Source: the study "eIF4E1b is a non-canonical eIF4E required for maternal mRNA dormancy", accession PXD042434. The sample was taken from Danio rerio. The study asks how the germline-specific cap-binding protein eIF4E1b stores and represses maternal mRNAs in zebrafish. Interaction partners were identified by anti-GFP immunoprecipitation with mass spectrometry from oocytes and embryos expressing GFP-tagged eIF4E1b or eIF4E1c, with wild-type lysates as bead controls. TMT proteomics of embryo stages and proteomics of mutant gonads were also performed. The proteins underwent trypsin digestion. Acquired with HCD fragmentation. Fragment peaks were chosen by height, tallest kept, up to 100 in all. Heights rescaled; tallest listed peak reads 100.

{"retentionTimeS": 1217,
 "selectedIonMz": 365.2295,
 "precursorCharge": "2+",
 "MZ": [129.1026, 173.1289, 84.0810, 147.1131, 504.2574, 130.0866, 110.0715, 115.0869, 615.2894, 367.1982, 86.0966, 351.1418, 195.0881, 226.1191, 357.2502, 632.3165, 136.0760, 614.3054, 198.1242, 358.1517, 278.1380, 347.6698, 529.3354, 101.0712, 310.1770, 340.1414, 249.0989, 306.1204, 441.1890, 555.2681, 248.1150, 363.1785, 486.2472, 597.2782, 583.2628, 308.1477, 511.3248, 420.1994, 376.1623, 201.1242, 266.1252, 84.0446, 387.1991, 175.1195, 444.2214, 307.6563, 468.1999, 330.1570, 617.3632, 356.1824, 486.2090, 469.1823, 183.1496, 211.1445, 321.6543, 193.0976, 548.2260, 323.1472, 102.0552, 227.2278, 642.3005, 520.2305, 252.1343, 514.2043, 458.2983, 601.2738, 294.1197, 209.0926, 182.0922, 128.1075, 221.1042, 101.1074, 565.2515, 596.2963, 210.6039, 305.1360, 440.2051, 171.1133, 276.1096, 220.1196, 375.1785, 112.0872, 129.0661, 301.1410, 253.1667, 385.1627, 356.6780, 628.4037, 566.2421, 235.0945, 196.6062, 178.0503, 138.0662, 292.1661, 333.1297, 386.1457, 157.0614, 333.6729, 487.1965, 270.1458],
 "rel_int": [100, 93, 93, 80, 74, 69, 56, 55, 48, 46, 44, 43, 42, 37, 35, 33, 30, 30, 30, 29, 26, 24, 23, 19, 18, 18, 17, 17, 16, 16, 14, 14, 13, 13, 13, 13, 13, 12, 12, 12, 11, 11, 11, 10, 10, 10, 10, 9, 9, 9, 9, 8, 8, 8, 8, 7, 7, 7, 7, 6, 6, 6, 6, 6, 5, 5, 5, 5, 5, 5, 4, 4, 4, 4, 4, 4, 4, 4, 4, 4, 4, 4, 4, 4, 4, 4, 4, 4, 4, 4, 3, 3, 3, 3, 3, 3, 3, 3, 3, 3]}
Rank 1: TVATPIK
Match probability: 0.98
Explained intensity: 34% | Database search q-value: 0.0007 | Order taken from the database: P5-I6
Assignments: immonium K-NH3 84.08; immonium L/I 86.10; immonium K 101.11; y1-H2O 129.10; y1-NH3 130.09; y1 147.11; a2 173.13; b2 201.12; ATP-H2O internal 252.13; ATP internal 270.15; y3 357.25; y4 458.30; y5-H2O 511.32; y5 529.34; y6 628.40